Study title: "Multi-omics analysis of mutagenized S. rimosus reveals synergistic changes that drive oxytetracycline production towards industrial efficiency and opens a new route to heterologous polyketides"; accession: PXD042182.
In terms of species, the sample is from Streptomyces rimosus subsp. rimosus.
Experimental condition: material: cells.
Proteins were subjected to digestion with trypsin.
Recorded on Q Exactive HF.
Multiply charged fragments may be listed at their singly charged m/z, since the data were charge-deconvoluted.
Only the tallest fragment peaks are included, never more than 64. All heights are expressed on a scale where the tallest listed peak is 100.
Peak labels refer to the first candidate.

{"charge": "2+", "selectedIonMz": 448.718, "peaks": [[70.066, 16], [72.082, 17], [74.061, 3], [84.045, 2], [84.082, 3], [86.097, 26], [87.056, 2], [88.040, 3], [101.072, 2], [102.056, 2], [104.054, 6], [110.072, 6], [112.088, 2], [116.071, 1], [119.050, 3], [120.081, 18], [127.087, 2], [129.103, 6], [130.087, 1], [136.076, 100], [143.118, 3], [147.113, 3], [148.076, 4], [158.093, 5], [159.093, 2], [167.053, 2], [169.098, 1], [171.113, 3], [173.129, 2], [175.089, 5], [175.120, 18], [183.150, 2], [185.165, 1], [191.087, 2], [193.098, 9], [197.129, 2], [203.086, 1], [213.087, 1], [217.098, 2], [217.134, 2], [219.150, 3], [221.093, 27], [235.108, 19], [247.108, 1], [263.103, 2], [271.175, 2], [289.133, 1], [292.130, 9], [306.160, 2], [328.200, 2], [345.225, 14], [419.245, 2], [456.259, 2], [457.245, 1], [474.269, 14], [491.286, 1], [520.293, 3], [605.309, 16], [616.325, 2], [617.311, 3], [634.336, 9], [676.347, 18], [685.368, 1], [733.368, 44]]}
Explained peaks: immonium Y = 136.08, y7 = 733.37, b2 = 221.09, immonium L/I = 86.10, y6 = 676.35, y1 = 175.12, y5 = 605.31, y3 = 345.23, y4 = 474.27, b3 = 292.13, a2 = 193.10, immonium M = 104.05, internal AM-CO = 175.09, y1-NH3 = 158.09, internal GL-CO = 143.12, internal GL = 171.11, y3-NH3 = 328.20, immonium E-H2O = 84.05, immonium E = 102.06, immonium R-NH3 = 112.09, y2-NH3 = 271.18, y4-H2O = 456.26, internal AM = 203.09, y4-NH3 = 457.25
Shortlist:
1. YGAMEGLR: 99%
PTMs: none; Elemental formula: C38H61N11O12S; Theoretical neutral mass: 895.4222 Da; Intensity explained: 67%; Bonds covered: 6 of 7; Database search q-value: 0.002; Organism: Streptomyces rimosus; Precursor neutral mass: 895.421 Da; Peptide ends: one end was not made by the enzyme; Order not fixed by the main ion series: G6-L7